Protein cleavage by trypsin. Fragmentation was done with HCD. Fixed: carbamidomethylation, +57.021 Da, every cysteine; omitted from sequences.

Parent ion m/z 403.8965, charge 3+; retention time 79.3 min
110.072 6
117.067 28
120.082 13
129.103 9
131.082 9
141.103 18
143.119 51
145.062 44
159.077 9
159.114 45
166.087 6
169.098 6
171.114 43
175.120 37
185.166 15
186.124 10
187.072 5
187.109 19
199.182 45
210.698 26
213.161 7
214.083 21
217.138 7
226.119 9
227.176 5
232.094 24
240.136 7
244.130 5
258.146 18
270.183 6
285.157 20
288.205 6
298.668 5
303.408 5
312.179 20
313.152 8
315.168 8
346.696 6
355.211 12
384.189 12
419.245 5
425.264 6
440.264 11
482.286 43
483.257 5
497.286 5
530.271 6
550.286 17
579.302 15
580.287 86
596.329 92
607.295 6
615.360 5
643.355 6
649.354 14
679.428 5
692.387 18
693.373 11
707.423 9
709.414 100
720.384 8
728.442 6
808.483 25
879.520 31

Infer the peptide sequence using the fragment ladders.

The precursor ion at m/z 403.8965 carries charge 3+, so its neutral mass is 1208.668 Da.

In the y series, reading runs from the C-terminus and begins at water plus a proton (19.018):
y1 175.120: +156.102 = R
y2 312.179: +137.059 = H
y3 425.264: +113.085 = L/I
y4 482.286: +57.022 = G
y5 596.329: +114.043 = N
y6 709.414: +113.085 = L/I
y7 808.483: +99.069 = V
y8 879.520: +71.037 = A
Gap from the last y ion to MH+: 330.15 = residues left unassigned

b ladder from the N-terminus, baseline proton = 1.007:
b2 145.062: +144.055 = tentatively G + S, order unknown
b3 232.094: +87.032 = S

From b 232.094, y 879.520 and the neutral mass: 99.07 = V

Result: [144.055 Da]SVAVLNGLHR, incomplete where a mass is shown. L is written for L/I.

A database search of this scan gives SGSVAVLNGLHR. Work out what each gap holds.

Gap 144.055 -> SG (144.053)
Whole peptide: calculated 1208.663 Da, measured 1208.668.

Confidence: very strong, 99%
Fragment matches:
175.120,y1
312.179,y2
425.264,y3
482.286,y4
596.329,y5
298.668,y5++
709.414,y6
355.211,y6++
808.483,y7
879.520,y8
440.264,y8++
145.062,b2
232.094,b3
579.302,y5-NH3
692.387,y6-NH3
346.696,y6-NH3++
214.083,b3-H2O
313.152,b4-H2O
384.189,b5-H2O
483.257,b6-H2O
117.067,a2
143.119,internal VA-CO
159.114,internal SV-CO
169.098,internal SV-H2O
171.114,internal VA
185.166,internal VL-CO
187.109,internal SV
213.161,internal VL
226.119,internal GSV-H2O
240.136,internal SVA-H2O
244.130,internal GSV
258.146,internal SVA
270.183,internal VAV
285.157,internal LNG
315.168,internal GSVA
110.072,imm(H)